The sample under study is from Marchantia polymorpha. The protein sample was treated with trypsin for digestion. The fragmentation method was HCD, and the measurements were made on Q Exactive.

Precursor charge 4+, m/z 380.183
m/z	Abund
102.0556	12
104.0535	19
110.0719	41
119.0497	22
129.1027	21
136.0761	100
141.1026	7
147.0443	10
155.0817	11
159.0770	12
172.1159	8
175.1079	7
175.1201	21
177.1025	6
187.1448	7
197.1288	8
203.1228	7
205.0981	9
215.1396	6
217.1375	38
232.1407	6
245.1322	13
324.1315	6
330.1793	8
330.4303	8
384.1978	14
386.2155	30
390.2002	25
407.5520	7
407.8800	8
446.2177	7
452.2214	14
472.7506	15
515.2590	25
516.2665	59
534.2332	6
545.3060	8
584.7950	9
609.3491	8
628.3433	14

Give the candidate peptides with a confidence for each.
1) YDAHSGGEREIQR (confident)

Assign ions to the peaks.
y1 175.1201, y4 545.3060, y8++ 472.7506, y9++ 516.2665, y10++ 584.7950, y10+++ 390.2002, y12+++ 452.2214, internal DAH 324.1315, E immonium 102.0556, H immonium 110.0719, Y immonium 136.0761

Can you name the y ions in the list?
y1, y4, y8, y9, y10 and y12.

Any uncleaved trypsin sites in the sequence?
1 skipped, after R9.

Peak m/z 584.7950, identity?
The m/z 584.7950 peak is y10++, meaning the last 10 residues (HSGGEREIQR), charge 2+.

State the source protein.
AAA+ ATPase domain-containing protein (AXG93_1952s1040, A0A176WL91), residues 299 to 311.